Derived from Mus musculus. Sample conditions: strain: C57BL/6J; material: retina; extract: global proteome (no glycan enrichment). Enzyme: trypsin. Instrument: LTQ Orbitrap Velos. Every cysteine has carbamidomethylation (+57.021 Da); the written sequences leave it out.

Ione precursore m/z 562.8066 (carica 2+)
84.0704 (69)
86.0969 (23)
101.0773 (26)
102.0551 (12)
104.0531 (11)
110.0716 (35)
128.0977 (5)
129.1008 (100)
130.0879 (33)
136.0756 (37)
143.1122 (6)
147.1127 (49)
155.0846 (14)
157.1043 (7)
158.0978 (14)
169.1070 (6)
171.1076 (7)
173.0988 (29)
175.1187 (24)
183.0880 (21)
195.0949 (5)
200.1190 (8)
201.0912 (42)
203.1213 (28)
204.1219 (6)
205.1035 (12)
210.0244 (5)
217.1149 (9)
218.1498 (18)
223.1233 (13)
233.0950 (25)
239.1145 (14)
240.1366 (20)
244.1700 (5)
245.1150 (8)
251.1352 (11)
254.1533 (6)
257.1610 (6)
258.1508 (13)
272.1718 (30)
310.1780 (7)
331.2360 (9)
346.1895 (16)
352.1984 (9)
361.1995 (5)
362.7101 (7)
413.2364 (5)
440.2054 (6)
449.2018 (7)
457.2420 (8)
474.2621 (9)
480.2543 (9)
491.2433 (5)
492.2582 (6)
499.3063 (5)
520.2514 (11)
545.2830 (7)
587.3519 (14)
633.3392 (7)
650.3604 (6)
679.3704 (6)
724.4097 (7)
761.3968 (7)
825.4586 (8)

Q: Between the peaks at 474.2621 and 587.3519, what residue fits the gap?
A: With a residue mass of 113.0841, leucine or isoleucine (L/I) matches the gap of 113.0898.

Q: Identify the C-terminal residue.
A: Lysine, written K.

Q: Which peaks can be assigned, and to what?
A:
ion	m/z
y1	147.11
y4	474.26
y5	587.35
y6	724.41
y6^2	362.71
y7	825.46
y7^2	413.24
y1-H2O	129.10
y1-NH3	130.09
y2-H2O	257.16
y4-NH3	457.24
b5-H2O	520.25
b6-H2O	633.34
b7-H2O	761.40
a1	102.06
int. THL	352.20
int. THLQ	480.25
Imm-L/I	86.10
Imm-H	110.07

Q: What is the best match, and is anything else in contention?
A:
* EAVTHLQAQK (confidence 0.99)

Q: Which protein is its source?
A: Filensin (Bfsp1, A2AMT1), residues 228 to 237.

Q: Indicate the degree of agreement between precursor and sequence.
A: The theoretical value, m/z 562.8066, yields a relative error of +0.1 ppm.